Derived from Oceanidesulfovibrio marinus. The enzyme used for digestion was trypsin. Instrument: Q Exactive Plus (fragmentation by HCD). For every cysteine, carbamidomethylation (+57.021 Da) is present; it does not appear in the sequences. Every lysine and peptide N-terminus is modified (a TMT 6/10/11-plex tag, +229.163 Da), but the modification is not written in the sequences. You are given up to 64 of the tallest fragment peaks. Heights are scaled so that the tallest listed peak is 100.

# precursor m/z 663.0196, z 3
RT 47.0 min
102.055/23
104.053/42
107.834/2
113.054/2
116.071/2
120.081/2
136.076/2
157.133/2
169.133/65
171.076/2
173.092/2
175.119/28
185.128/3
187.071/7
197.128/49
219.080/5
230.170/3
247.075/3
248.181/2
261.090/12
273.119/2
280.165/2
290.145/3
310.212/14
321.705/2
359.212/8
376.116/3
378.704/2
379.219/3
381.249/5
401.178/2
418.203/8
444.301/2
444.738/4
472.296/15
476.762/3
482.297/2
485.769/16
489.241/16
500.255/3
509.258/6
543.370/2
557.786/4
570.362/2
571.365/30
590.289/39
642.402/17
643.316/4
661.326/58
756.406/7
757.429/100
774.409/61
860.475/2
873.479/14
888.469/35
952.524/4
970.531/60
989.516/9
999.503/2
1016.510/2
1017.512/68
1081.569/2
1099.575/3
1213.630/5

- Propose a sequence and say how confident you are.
  ELVADMEPVLATAQDR, secure

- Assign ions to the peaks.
  102.06  immonium E
104.05  immonium M
157.13  internal-LA-CO
169.13  internal-PV-CO
173.09  internal-AT
175.12  y1
185.13  internal-LA
187.07  internal-AD
197.13  internal-PV
219.08  internal-DM-CO
230.17  intact tag
247.08  internal-DM
261.09  internal-ME
273.12  y2-NH3
290.15  y2
310.21  internal-PVL
359.21  b1
376.12  internal-DME
378.70  y7-H2O++
381.25  internal-PVLA
401.18  y3-NH3
418.20  y3
444.30  a2
472.30  b2
476.76  y9-H2O++
482.30  internal-PVLAT
485.77  y9++
489.24  y4
543.37  a3
571.37  b3
590.29  y5
642.40  b4
643.32  y6-H2O
661.33  y6
756.41  y7-H2O
757.43  b5
774.41  y7
860.48  a6
873.48  y8
888.47  b6
952.52  y9-H2O
970.53  y9
989.52  a7
999.50  b7-H2O
1017.51  b7
1081.57  y10-H2O
1099.58  y10
1213.63  b9

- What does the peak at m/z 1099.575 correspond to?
  The ion y10 accounts for m/z 1099.575: the last 10 residues (EPVLATAQDR), charge 1+.

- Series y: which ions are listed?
  y1, y2, y3, y4, y5, y6, y7, y8, y9 and y10.

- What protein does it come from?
  Uncharacterized protein (DQK91_13300, A0A6P1ZIF1), residues 66 to 81.